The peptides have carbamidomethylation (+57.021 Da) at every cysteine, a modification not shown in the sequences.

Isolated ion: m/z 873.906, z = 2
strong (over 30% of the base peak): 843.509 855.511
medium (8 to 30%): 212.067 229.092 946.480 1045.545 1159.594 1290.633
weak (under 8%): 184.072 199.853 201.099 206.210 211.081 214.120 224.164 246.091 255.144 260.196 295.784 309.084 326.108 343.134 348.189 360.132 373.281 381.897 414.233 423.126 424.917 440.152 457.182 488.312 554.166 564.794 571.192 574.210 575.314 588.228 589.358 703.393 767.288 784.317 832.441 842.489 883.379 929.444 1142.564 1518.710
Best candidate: NNNNMNVNENTDIIK
Match confidence: very high
Elemental formula: C69H115N23O28S; Monoisotopic mass: 1745.8003 Da; Matched intensity: 41%; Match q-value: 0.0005; Precursor neutral mass: 1745.797 Da; Order not shown by the fragments: I14-K15
Peak annotations:
- 201.099: a(2)
- 211.081: b(2)-H2O
- 212.067: b(2)-NH3
- 229.092: b(2)
- 260.196: y(2)
- 326.108: b(3)-NH3
- 343.134: b(3)
- 360.132: internal NNM
- 373.281: y(3)
- 440.152: b(4)-NH3
- 457.182: b(4)
- 488.312: y(4)
- 571.192: b(5)-NH3
- 588.228: b(5)
- 589.358: y(5)
- 703.393: y(6)
- 784.317: b(7)-NH3
- 832.441: y(7)
- 929.444: y(8)-NH3
- 946.480: y(8)
- 1045.545: y(9)
- 1142.564: y(10)-NH3
- 1159.594: y(10)
- 1290.633: y(11)
- 1518.710: y(13)

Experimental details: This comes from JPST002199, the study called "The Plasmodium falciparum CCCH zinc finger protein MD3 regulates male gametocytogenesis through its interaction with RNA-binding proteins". BioID proximity labelling in gametocytes, streptavidin enrichment of biotinylated proteins, then LC-MS/MS proteomics. Sample conditions: organism: Plasmodium falciparum. Enzyme used for proteolysis: trypsin. MS2 fragmentation method: HCD.